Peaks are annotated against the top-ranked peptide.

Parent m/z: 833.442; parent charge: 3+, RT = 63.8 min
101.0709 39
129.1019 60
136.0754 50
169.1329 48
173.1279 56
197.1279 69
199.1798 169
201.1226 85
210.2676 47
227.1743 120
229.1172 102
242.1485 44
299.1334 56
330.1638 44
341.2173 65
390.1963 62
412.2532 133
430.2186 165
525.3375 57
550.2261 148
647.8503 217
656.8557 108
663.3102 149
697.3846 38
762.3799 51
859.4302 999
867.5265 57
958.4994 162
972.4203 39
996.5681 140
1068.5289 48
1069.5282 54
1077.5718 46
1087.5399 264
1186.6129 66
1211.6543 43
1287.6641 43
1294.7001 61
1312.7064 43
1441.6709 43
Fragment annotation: 390.1963 -> y4, 550.2261 -> y5, 663.3102 -> y6, 762.3799 -> y7, 859.4302 -> y8, 430.2186 -> y8++, 958.4994 -> y9, 1087.5399 -> y10, 1186.6129 -> y11, 1287.6641 -> y12, 227.1743 -> b2, 341.2173 -> b3, 412.2532 -> b4, 525.3375 -> b5, 867.5265 -> b8, 996.5681 -> b9, 1211.6543 -> b11, 1312.7064 -> b12, 656.8557 -> b12++, 129.1019 -> y1-H2O, 1069.5282 -> y10-H2O, 1294.7001 -> b12-H2O, 647.8503 -> b12-H2O++, 697.3846 -> b13-H2O++, 199.1798 -> a2, 169.1329 -> int VP-CO, 173.1279 -> int TV-CO, 197.1279 -> int VP, 201.1226 -> int TV, 229.1172 -> int VE, 330.1638 -> int TVE, 101.0709 -> immonium Q
Possible identities:
1. LLNAIKDVESQTVEVPVIC(+57.02)GGEK | very strong
Modifications: carbamidomethylation on C19 | Theoretical neutral mass: 2497.3098 Da | Matched intensity: 91% | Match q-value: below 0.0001 | Protein match: Multifunctional fusion protein (LOC116293545, A0A6P8HW32) | Position in protein: 40-62 | Observed mass: 2497.304 Da

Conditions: The sample was taken from Actinia fragacea. Recorded for this sample: material: nematocysts; extract: SDT buffer protein extract, trypsin digest. Digest: trypsin. Acquisition instrument: Q Exactive HF.